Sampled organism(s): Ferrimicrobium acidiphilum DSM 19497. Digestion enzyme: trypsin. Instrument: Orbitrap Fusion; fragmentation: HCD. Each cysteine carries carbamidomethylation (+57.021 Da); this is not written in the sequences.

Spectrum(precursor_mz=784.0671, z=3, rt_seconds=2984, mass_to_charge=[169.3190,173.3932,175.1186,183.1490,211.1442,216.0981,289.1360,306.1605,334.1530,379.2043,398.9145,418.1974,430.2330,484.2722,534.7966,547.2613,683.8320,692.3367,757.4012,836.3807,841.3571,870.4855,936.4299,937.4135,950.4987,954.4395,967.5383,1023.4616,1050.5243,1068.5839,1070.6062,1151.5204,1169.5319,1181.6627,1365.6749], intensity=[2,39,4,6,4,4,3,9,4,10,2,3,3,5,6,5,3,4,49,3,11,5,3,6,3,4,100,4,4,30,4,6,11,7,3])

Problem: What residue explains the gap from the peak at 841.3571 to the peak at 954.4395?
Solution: The step is 113.0824; leucine or isoleucine (L/I) has residue mass 113.0841 and matches it.

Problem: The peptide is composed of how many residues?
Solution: 19 amino acid residues.

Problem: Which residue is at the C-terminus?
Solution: R, arginine.

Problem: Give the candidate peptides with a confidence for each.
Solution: WFTYNELSQITPLPIAWDR, 99%

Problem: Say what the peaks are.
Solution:
* 175.1186 = y1
* 547.2613 = y4
* 757.4012 = y6
* 379.2043 = y6²⁺
* 870.4855 = y7
* 967.5383 = y8
* 484.2722 = y8²⁺
* 1068.5839 = y9
* 534.7966 = y9²⁺
* 1181.6627 = y10
* 334.1530 = b2
* 841.3571 = b6
* 954.4395 = b7
* 1169.5319 = b9
* 936.4299 = b7-H2O
* 937.4135 = b7-NH3
* 1023.4616 = b8-H2O
* 1151.5204 = b9-H2O
* 306.1605 = a2
* 183.1490 = int PL-CO
* 211.1442 = int PL
* 216.0981 = int SQ
* 430.2330 = int SQIT

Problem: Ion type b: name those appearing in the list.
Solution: b2, b6, b7 and b9.

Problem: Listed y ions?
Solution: y1, y4, y6, y7, y8, y9 and y10.

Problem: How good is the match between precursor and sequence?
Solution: The m/z calculates to 784.0671, so the error is 0.0 ppm.

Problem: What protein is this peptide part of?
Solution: Periplasmic oligopeptide-binding protein (oppA, A0A0D8FXN5), residues 196 to 214 (shared; other genes: 1).